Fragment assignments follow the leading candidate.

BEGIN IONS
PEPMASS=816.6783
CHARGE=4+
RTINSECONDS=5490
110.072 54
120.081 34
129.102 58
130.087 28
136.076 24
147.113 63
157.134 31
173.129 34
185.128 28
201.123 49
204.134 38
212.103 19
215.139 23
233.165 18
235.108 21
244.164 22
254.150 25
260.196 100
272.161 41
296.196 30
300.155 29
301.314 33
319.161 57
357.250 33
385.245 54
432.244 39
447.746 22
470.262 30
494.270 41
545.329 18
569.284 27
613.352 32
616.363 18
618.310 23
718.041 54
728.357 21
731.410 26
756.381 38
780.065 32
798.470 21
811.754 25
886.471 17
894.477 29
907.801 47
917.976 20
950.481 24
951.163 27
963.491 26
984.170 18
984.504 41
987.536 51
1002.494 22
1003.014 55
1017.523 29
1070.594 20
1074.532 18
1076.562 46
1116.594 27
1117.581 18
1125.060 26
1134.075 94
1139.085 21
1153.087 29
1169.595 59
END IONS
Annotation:
ion	m/z
y2	260.196
y1	147.113
y1-H2O	129.102
imm H	110.072
y9	987.536
b2	201.123
y25(3+)	907.801
y27(3+) isotope	984.504
y9(2+)	494.270
a2	173.129
b3-H2O	296.196
int. EGI	300.155
y1-NH3	130.087
y26(3+)	950.481
b21(2+)	1139.085
y27(3+)	984.170
Likeliest peptide: LSLTQSDISHIGSM(+15.99)RVEGIVHPTTAEIDLK (0.60); alternatively something unlisted (0.40)
Neutral mass: 3262.684 Da

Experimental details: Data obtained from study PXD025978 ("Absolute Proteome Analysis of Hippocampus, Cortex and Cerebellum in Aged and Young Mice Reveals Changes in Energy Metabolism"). The origin of the sample is Mus musculus. Conditions of this sample: strain: C57BL/10J; extract: SDS lysate, MED FASP LysC and trypsin digest. The proteins had been digested by trypsin. Precursors were fragmented using HCD; instrument: Q Exactive HF.